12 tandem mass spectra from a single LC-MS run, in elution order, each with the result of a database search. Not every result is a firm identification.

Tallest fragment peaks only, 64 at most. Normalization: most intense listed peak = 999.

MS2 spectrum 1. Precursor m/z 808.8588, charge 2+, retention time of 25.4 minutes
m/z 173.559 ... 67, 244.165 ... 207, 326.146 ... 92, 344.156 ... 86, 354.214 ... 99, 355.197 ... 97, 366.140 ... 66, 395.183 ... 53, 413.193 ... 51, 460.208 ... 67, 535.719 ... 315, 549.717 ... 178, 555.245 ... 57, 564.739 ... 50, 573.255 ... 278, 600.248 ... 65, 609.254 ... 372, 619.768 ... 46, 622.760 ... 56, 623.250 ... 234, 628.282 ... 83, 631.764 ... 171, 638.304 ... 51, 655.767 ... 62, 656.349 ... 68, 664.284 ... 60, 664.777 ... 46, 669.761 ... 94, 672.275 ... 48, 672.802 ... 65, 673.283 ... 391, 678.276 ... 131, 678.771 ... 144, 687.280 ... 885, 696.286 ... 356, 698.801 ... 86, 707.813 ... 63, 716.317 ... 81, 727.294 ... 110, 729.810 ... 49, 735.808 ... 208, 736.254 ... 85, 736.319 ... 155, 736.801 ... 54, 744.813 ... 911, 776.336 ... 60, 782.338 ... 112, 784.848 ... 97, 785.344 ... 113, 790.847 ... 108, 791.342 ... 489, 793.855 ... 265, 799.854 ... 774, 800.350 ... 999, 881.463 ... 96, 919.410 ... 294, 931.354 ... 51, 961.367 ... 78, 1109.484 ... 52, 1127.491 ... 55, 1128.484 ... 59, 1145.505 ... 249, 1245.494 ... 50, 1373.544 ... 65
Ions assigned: {"y2 +PK": 244.165, "y5 +HFQ": 656.349, "y7 +PQ": 881.463, "y9 +PE[+37.9469]": 1145.505, "y9^2": 573.255, "y11^2 +AQ": 672.802, "y12^2 +S": 716.317, "b5": 344.156, "b8 +QPE[+37.9469]": 736.254, "b10 +PQ": 961.367, "b11^2 +H": 549.717, "b12 +F": 1245.494, "b12^2": 623.250, "b13 +Q": 1373.544, "b13^2": 687.280, "b14^2 +P": 735.808, "y3-H2O": 354.214, "y3-NH3": 355.197, "y9-H2O": 1127.491, "y9-NH3": 1128.484, "y9-NH3^2": 564.739, "y10-H2O^2": 628.282, "y11-NH3^2": 664.284, "y12-NH3^2": 707.813, "y13-NH3^2": 736.319, "b5-H2O": 326.146, "b13-H2O^2": 678.276, "b13-NH3^2": 678.771, "b14-NH3^2": 727.294, "precursor-H2O^2": 799.854, "precursor-NH3^2": 800.350, "internal-QHF": 413.193, "internal-PQHFQ": 638.304}
Call: GAGSAQPEPQHFQPK and a calcium ion in place of two protons (+37.947 Da), position not fixed by the fragments, probable, 90%

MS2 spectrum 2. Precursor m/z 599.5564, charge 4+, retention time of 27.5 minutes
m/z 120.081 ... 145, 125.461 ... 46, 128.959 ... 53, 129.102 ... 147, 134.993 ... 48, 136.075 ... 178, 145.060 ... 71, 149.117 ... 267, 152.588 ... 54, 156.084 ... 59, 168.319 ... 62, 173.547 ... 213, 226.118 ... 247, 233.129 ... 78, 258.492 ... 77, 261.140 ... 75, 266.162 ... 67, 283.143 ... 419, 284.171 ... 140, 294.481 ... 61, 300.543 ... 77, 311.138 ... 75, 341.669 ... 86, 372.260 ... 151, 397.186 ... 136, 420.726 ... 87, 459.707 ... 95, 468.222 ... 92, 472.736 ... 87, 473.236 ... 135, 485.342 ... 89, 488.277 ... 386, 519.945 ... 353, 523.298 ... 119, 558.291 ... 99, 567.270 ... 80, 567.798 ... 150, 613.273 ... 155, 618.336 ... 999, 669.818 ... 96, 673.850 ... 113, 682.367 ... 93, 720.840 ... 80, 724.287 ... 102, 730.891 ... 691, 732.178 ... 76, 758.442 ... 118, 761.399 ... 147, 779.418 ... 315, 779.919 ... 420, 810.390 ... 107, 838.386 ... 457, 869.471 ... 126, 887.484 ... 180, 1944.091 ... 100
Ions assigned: {"y5": 523.298, "y9^2": 488.277, "y11^2 +PY": 618.336, "y12^2 +Q": 682.367, "y13^2 +P": 730.891, "y14^2 +P": 779.418, "y14^3": 519.945, "b2 +KH": 266.162, "b5 +N[-17.0265]SY": 613.273, "b7 +PQ": 838.386, "b8^2 +P": 468.222, "y12-NH3^2": 673.850, "b8-NH3^2": 459.707, "a7": 810.390, "internal-PQ": 226.118, "imm(Y)": 136.075, "y14^2 iso1": 779.919}
Call: KHN[-17.0265]SYPQPPQPYPAQRPPGPR, outside chance, 30% or KHNSYPQ[-17.0265]PPQPYPAQRPPGPR, outside chance, 5%
These differ only in where the modification sits.

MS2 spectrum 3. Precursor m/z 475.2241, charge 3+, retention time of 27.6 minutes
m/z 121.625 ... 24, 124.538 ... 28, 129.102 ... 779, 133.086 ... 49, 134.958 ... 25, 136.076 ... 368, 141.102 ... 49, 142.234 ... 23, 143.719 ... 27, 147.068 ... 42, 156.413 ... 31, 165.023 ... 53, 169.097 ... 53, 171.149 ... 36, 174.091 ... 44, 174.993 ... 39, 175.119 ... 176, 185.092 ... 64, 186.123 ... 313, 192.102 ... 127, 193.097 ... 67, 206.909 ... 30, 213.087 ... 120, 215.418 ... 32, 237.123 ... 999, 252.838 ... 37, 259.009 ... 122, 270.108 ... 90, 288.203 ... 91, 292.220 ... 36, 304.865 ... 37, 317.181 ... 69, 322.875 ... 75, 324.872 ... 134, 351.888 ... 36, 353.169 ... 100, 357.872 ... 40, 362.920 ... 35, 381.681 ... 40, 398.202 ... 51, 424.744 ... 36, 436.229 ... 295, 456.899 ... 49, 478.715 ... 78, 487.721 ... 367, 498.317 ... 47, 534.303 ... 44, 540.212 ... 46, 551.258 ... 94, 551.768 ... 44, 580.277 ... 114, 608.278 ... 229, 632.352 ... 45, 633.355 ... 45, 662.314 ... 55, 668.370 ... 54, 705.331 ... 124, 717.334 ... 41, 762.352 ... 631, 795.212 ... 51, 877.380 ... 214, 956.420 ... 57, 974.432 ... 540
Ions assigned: {"y1 +R": 175.119, "y3 +AW[+3.9949]": 436.229, "y4 +D": 551.258, "y5 +G": 608.278, "y6 +P": 705.331, "y6^2": 353.169, "y7 +G": 762.352, "y7^2": 381.681, "y8 +D": 877.380, "y9 +P": 974.432, "y9^2": 487.721, "y10^2 +K": 551.768, "y11^2 +G": 580.277, "b6": 662.314, "y9-H2O": 956.420, "y9-H2O^2": 478.715, "a2": 237.123, "internal-PD-CO": 185.092, "internal-GK": 186.123, "internal-PD": 213.087, "internal-PDG": 270.108, "internal-GKPD": 398.202, "imm(Y)": 136.076}
Call: TYGKPDGPGDAW[+3.9949]R, probable, 90%

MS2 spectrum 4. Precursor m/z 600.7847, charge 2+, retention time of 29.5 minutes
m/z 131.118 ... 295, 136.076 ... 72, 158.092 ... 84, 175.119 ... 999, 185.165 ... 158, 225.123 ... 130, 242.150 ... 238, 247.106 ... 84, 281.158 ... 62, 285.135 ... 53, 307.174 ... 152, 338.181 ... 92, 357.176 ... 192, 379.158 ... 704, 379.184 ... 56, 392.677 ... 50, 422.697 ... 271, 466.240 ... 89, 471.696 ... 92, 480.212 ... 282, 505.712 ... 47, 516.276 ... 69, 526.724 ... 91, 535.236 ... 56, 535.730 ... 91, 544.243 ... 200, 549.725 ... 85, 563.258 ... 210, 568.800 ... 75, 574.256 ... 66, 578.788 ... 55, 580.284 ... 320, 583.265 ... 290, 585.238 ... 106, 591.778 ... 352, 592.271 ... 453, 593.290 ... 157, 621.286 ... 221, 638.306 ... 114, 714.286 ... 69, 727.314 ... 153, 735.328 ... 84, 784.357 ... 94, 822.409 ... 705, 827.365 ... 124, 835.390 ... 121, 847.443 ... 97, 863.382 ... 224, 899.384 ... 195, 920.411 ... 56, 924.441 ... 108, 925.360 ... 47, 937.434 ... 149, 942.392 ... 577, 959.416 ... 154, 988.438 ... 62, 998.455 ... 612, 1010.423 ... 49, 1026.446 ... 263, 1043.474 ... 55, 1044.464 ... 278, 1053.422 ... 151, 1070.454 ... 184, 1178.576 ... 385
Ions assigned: {"y1 +R": 175.119, "y2 +Y": 338.181, "y3 +Q": 466.240, "y4 +N": 580.284, "y6 +LE": 822.409, "y7 +D[+21.9819]": 959.416, "y7^2": 480.212, "y8^2 +Q": 544.243, "b2 +LQ": 242.150, "b3 +D[+21.9819]": 379.158, "b5 +LE": 621.286, "b6 +N": 735.328, "b7 +Q": 863.382, "b8 +Y": 1026.446, "y1-NH3": 158.092, "y4-NH3": 563.258, "y7-NH3": 942.392, "y7-NH3^2": 471.696, "y8-NH3": 1070.454, "y8-H2O^2": 535.236, "y8-NH3^2": 535.730, "b2-NH3": 225.123, "a5": 593.290, "a7": 835.390, "a8": 998.455, "precursor-H2O^2": 591.778, "precursor-NH3^2": 592.271, "internal-LEN": 357.176, "imm(Y)": 136.076}
Call: LQDLENQYR + a sodium ion in place of a proton (+21.982 Da) (site open), probable, 90%

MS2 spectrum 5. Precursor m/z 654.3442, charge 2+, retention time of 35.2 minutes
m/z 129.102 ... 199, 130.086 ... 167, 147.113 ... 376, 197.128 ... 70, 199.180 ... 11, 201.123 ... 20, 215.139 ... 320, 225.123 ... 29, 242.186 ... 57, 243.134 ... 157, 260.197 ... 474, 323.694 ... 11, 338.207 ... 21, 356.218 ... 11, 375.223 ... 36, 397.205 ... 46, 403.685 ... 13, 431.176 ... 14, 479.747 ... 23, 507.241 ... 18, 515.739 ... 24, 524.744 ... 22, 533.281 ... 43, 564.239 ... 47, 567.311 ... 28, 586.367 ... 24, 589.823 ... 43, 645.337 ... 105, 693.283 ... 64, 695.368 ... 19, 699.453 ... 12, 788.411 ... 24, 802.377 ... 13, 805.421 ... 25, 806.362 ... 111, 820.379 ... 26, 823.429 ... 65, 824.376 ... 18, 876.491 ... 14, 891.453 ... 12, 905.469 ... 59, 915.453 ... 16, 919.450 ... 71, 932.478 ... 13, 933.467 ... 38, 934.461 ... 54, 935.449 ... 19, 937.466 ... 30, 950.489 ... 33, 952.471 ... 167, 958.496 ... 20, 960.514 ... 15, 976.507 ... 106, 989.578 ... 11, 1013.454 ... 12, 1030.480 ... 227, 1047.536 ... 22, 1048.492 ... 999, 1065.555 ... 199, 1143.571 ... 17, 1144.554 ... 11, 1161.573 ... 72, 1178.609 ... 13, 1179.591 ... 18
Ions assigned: none
Call: no reliable match

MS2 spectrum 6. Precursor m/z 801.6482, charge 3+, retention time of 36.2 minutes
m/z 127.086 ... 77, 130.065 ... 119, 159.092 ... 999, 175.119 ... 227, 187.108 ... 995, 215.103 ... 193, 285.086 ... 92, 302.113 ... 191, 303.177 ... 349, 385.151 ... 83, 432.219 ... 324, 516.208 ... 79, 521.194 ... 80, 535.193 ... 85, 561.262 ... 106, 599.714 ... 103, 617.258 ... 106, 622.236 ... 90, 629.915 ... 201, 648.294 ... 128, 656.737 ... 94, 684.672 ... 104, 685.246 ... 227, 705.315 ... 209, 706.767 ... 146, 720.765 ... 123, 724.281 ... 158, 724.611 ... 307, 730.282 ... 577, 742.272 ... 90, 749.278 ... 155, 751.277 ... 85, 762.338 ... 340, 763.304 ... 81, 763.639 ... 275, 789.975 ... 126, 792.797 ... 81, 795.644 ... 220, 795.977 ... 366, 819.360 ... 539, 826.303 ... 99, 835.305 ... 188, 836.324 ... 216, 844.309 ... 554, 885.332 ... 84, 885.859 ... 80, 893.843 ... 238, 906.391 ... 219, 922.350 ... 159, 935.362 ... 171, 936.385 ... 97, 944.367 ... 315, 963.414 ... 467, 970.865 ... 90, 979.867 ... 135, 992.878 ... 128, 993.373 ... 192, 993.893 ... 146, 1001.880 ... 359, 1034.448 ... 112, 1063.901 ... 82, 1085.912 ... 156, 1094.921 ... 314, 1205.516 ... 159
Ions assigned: {"y1 +R": 175.119, "y3 +GA": 303.177, "y4 +E": 432.219, "y5 +E": 561.262, "y6 +S": 648.294, "y7 +G": 705.315, "y8 +G": 762.338, "y9 +G": 819.360, "y10 +S": 906.391, "y11 +G": 963.414, "y12 +A": 1034.448, "y15 +GGG": 1205.516, "y17^2 +E[+37.9469]E": 751.277, "y19^2 +GE": 844.309, "y20^2 +V": 893.843, "y21^2 +T": 944.367, "y22^2 +D": 1001.880, "y23^2 +W": 1094.921, "y23^3": 730.282, "y24^3 +V": 763.304, "b2 +DV": 215.103, "b4 +WD": 516.208, "b5 +T": 617.258, "y17-H2O^2": 742.272, "y19-H2O^2": 835.305, "y20-NH3^2": 885.332, "y21-H2O^2": 935.362, "y22-H2O^2": 992.878, "y22-NH3^2": 993.373, "y23-H2O^2": 1085.912, "a2": 187.108, "precursor-H2O^3": 795.644, "precursor-NH3^3": 795.977, "internal-WD": 302.113, "imm(W)": 159.092}
Call: DVWDTVGEEEGGGAGSGGGSEEGAR and a calcium ion in place of two protons (+37.947 Da), position not fixed by the fragments, probable, 90%

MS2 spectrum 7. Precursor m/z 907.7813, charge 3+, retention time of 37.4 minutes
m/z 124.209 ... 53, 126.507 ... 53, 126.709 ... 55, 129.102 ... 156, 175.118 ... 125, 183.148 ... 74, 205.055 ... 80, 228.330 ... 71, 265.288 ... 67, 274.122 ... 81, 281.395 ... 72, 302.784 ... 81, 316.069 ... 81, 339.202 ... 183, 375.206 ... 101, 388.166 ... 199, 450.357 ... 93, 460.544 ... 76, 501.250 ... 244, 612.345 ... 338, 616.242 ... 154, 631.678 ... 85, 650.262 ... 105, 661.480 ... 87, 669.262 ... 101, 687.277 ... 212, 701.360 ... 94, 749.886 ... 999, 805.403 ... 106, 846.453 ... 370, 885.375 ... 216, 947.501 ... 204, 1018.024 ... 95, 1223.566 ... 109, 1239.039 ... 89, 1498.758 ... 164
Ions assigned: {"y1 +R": 175.118, "y6": 612.345, "y7^2 +H": 375.206, "y8 +P": 846.453, "y9 +T": 947.501, "y13^2": 701.360, "y14 +P": 1498.758, "y14^2": 749.886, "y19^2": 1018.024, "b7": 616.242, "b8 +A": 687.277, "b10 +PT": 885.375, "b13 +PLQ": 1223.566, "y15-NH3^2": 805.403, "b8-H2O": 669.262, "internal-PLQ": 339.202}
Call: PGMGSGEAPTPLQPPEEVTPHPATPAR, probable, 90%

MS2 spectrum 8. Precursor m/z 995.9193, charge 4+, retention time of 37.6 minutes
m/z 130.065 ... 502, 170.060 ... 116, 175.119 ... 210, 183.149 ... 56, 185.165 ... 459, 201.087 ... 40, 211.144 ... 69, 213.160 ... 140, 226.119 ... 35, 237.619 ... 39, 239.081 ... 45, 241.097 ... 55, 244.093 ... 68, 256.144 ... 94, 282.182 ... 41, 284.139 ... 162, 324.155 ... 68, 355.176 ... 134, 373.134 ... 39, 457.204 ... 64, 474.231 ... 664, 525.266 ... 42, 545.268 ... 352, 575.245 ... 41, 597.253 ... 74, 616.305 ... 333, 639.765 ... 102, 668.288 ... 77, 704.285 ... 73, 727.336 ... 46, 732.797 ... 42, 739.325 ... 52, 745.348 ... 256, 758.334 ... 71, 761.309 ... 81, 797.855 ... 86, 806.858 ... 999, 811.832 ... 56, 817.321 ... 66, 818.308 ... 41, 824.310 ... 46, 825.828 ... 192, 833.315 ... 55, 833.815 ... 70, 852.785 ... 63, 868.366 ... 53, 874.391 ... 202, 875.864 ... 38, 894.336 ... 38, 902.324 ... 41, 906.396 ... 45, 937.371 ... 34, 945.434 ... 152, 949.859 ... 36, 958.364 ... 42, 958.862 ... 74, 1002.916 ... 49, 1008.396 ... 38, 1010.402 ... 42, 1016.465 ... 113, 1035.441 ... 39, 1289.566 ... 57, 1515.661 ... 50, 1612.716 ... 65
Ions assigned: {"y1 +R": 175.119, "y4 +PSD": 474.231, "y4^2": 237.619, "y5 +A": 545.268, "y6 +A": 616.305, "y7 +E": 745.348, "y8 +E": 874.391, "y9 +A": 945.434, "y10 +A": 1016.465, "y13 +GSE": 1289.566, "y15 +PE": 1515.661, "y15^2": 758.334, "y16 +P": 1612.716, "y16^2": 806.858, "b2 +VI": 213.160, "b17^2": 958.364, "y4-NH3": 457.204, "y7-H2O": 727.336, "y16-H2O^2": 797.855, "a2": 185.165, "internal-IP-CO": 183.149, "internal-EA": 201.087, "internal-IP": 211.144, "internal-EN": 244.093, "internal-PW-CO": 256.144, "internal-PLA": 282.182, "internal-PW": 284.139, "internal-PPE": 324.155, "internal-PWA": 355.176, "internal-ENE": 373.134, "internal-PPEGSE": 597.253, "b17^2 iso1": 958.862}
Call: VIPLAQDHEDENEEGGEVPWAPPEGSEAAEEAAPSDR with an iron(III) ion in place of three protons (+52.911 Da) (unlocalised), uncertain, 40%

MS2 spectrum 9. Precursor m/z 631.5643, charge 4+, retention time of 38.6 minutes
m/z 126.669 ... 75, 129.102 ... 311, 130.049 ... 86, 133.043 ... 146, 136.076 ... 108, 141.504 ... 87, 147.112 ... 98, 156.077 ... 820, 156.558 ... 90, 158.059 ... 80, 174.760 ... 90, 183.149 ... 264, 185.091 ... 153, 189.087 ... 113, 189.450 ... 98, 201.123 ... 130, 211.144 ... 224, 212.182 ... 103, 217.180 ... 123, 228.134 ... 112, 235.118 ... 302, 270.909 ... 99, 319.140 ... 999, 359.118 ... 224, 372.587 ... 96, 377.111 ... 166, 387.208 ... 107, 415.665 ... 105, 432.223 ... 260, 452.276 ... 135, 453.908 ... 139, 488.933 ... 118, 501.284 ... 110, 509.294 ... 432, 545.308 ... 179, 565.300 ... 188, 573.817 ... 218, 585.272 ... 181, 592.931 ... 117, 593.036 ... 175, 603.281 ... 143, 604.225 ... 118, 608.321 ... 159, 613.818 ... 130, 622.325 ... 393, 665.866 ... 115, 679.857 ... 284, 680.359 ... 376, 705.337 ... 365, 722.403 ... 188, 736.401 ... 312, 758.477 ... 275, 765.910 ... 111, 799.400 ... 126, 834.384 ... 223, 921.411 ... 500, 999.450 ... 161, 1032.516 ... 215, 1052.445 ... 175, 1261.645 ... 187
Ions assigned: {"y1 +H": 156.077, "y2 +Y": 319.140, "y3 +L": 432.223, "y4 +L": 545.308, "y5 +C[+57.0215]": 705.337, "y6 +E": 834.384, "y7 +S": 921.411, "y8 +M": 1052.445, "b8^2": 452.276, "b9^2 +N": 509.294, "b10^2 +E": 573.817, "b11 +D": 1261.645, "b12^2 +P": 679.857, "b13^2 +L": 736.401, "b10-NH3^2": 565.300, "b11-H2O^2": 622.325, "internal-PL-CO": 183.149, "internal-PL": 211.144, "internal-NL": 228.134, "internal-PH": 235.118, "internal-NED": 359.118, "internal-SEC[+57.0215]": 377.111, "internal-C[+57.0215]LL": 387.208, "imm(C(cam))": 133.043, "imm(Y)": 136.076, "b12^2 iso1": 680.359}
Call: KTPHLVNLNEDPLMSEC[+57.0215]LLYH, secure, 99%

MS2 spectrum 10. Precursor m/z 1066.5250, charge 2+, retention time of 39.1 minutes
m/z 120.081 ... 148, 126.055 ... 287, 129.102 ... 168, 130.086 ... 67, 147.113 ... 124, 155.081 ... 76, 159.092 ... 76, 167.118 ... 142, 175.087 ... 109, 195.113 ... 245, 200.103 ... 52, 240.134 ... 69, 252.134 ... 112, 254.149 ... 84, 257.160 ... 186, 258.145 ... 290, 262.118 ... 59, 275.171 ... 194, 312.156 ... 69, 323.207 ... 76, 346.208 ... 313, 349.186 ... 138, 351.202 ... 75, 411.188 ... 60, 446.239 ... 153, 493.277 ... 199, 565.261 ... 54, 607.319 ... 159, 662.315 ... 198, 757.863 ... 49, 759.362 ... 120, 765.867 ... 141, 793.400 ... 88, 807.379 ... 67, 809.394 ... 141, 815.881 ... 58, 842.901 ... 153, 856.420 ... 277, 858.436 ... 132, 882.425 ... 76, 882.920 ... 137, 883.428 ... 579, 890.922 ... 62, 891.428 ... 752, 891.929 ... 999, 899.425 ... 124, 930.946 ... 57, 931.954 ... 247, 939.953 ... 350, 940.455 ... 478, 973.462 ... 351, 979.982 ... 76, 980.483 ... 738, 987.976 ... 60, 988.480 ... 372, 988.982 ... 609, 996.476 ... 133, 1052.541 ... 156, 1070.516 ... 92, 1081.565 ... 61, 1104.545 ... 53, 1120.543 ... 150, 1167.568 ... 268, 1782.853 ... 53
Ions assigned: {"y1 +K": 147.113, "y2 +Q": 275.171, "y3 +A": 346.208, "y4 +F": 493.277, "y5 +N": 607.319, "y6 +W[+15.9949]": 809.394, "y9 +PVD": 1120.543, "y13^2": 765.867, "y15^2 +PG": 842.901, "y16^2 +P": 891.428, "y17^2 +P": 939.953, "y18^2 +P": 988.480, "b3 +GVP": 254.149, "b4 +P": 351.202, "y1-NH3": 130.086, "y2-H2O": 257.160, "y2-NH3": 258.145, "y16-H2O^2": 882.425, "y16-NH3^2": 882.920, "y17-H2O^2": 930.946, "a2": 129.102, "a4": 323.207, "internal-PPG": 252.134, "internal-PVD": 312.156, "internal-PPPG": 349.186, "internal-PPSE": 411.188, "internal-PPPPG": 446.239, "internal-PGPPSE": 565.261, "imm(F)": 120.081, "imm(W)": 159.092, "y16^2 iso1": 891.929, "y17^2 iso1": 940.455, "y18^2 iso1": 988.982}
Call: GVPPPPGPPSEPVDW[+15.9949]NFAQK, favoured, 70%

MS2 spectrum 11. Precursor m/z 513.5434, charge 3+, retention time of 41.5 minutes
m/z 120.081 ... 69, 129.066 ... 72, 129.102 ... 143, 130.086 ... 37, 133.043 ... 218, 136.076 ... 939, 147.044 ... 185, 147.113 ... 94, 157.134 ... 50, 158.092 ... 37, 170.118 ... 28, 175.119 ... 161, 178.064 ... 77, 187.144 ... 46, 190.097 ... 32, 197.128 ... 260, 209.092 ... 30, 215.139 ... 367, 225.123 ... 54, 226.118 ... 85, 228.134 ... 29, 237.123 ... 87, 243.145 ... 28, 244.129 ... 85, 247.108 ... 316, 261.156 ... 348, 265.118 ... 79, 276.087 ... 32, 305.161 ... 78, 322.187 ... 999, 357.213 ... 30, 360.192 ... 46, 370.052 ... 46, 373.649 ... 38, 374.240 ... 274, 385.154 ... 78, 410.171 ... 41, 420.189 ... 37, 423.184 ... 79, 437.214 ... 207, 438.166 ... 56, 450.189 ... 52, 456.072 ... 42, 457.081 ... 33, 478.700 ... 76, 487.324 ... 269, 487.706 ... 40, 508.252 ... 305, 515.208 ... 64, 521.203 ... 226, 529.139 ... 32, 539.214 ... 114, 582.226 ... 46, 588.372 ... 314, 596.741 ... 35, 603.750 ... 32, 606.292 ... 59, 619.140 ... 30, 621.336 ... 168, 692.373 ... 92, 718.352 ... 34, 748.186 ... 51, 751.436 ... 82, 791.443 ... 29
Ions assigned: {"y1 +R": 175.119, "y2 +F": 322.187, "y3 +D": 437.214, "y4 +A": 508.252, "y5 +L": 621.336, "y6 +A": 692.373, "y7 +V": 791.443, "b3 +E[+52.9115]IC[+57.0215]": 456.072, "b4 +Y": 619.140, "b5 +E": 748.186, "y1-NH3": 158.092, "y2-NH3": 305.161, "y3-NH3": 420.189, "imm(F)": 120.081, "imm(C(cam))": 133.043, "imm(Y)": 136.076}
Call: EIC[+57.0215]YEVALADFR plus an iron(III) ion in place of three protons (+52.911 Da), site not determined, probable, 90%

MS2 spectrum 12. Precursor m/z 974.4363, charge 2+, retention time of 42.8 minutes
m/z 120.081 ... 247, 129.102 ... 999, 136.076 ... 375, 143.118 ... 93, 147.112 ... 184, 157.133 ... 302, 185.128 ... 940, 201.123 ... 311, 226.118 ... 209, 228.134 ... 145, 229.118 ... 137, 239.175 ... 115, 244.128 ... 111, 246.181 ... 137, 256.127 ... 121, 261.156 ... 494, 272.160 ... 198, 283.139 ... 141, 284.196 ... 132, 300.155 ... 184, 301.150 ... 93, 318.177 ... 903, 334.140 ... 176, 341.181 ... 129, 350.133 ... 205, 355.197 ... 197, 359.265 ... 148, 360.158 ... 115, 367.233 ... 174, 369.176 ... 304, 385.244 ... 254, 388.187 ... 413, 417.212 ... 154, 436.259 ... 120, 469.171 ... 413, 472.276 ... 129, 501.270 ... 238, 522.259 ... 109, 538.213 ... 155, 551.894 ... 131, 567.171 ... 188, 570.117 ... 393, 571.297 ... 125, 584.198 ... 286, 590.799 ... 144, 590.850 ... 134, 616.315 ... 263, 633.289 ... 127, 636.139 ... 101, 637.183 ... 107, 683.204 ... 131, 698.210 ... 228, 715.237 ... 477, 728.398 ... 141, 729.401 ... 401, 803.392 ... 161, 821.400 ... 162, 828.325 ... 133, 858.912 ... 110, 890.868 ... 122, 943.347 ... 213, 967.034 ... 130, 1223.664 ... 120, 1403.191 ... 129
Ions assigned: {"y1 +K": 147.112, "y2 +N": 261.156, "y3 +G": 318.177, "y4 +C[+47.9847]": 469.171, "y5 +D": 584.198, "y6 +M": 715.237, "y7 +L": 828.325, "y8 +D": 943.347, "b2 +LA": 185.128, "b3 +V": 284.196, "b4 +T": 385.244, "b5 +S": 472.276, "b8 +YAD": 821.400, "y1-H2O": 129.102, "y2-NH3": 244.128, "y3-NH3": 301.150, "y5-NH3": 567.171, "y6-NH3": 698.210, "b4-H2O": 367.233, "b8-H2O": 803.392, "a2": 157.133, "internal-VT": 201.123, "internal-DI": 229.118, "internal-AVT": 272.160, "internal-ADI": 300.155, "internal-YAD": 350.133, "internal-DLM": 360.158, "imm(Y)": 136.076}
Call: LAVTSYADIADLMDC[+47.9847]GNK, probable, 90%

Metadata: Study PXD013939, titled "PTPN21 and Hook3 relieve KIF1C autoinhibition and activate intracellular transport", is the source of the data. Sample from Homo sapiens. Purified KIF1C-GFP (with or without PTPN21-FERM) crosslinked with BS3 or EDC/sulfo-NHS, quenched, reduced, alkylated, trypsin digested, C18 stage-tip desalted; nano LC-MS/MS on Orbitrap Fusion, HCD, top speed mode. Digestion enzyme: trypsin. The data come from Orbitrap Fusion.